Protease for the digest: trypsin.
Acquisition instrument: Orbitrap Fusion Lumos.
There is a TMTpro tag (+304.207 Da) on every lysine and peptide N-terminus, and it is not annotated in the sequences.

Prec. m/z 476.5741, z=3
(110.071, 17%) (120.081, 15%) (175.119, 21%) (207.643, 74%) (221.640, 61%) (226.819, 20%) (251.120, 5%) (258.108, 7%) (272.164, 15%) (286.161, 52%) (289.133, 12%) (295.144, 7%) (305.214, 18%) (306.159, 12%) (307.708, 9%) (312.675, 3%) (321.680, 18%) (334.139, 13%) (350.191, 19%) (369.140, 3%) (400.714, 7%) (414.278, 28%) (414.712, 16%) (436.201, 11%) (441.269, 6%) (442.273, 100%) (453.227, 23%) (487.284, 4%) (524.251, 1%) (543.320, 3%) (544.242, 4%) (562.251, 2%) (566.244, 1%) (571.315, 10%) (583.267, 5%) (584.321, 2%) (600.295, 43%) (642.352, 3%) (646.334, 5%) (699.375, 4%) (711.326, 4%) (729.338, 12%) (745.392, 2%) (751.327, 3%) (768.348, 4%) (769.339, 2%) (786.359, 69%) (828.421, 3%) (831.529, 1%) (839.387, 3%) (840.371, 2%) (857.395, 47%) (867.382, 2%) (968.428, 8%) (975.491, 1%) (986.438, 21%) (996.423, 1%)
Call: HEAGEFFMR [0.99]
Mods: only the fixed ones
Formula: C58[13C]7H95N15[15N]2O17S
Calculated monoisotopic mass: 1426.6988 Da
Bonds covered: 8 of 8
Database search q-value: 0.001
Measured neutral mass: 1426.700 Da
Cleavage: one end was not made by the enzyme
Order not fixed by the main ion series: none
Peak assignments: 110.071 = Imm-H, 120.081 = Imm-F, 175.119 = y1, 221.640 = b1^2, 258.108 = int EAG, 286.161 = b2^2, 289.133 = y2-17, 295.144 = int FF, 305.214 = intact tag, 306.159 = y2, 312.675 = b3-18^2, 321.680 = b3^2, 334.139 = int GEF, 350.191 = b4^2, 414.278 = a1, 414.712 = b5^2, 436.201 = y3-17, 442.273 = b1, 453.227 = y3, 543.320 = a2, 571.315 = b2, 583.267 = y4-17, 600.295 = y4, 642.352 = b3, 699.375 = b4, 711.326 = y5-18, 729.338 = y5, 768.348 = y6-18, 769.339 = y6-17, 786.359 = y6, 828.421 = b5, 839.387 = y7-18, 840.371 = y7-17, 857.395 = y7, 968.428 = y8-18, 975.491 = b6, 986.438 = y8